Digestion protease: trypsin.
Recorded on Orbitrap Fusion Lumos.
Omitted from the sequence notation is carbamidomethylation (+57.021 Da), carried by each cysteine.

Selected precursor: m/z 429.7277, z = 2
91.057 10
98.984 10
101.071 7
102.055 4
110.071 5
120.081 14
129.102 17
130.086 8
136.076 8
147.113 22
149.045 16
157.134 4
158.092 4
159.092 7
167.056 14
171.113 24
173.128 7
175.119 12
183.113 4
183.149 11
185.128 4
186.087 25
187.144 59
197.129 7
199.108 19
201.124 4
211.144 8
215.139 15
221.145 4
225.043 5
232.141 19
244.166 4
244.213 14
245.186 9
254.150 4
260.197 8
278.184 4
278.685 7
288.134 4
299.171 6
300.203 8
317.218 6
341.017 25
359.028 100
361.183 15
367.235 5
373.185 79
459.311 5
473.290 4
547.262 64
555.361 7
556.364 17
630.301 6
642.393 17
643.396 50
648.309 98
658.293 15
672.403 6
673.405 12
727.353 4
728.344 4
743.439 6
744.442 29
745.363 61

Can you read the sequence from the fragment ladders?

Precursor m/z 429.7277, charge 2+, neutral mass 857.441 Da.

The y ladder begins at 19.018 (water plus a proton) and is read from the C-terminus:
y1 175.119: +156.101 = R
y2 232.141: +57.022 = G
y3 361.183: +129.042 = E
y4 547.262: +186.079 = W
y5 648.309: +101.047 = T
y6 745.363: +97.054 = P
Step from the last y ion to MH+: 113.09 = L/I

Matched to IPTWEGR, 857.440 Da calc. The ladders do not distinguish L from I.

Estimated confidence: 0.99
Fragment assignments: y5 (648.31), y6(2+) (373.19), y4 (547.26), y6 (745.36), y2 (232.14), y3 (361.18), y1 (175.12), a2 (183.15), b2 (211.14), immonium W (159.09), y5-H2O (630.30), y6-H2O (727.35), immonium E (102.06), y1-NH3 (158.09)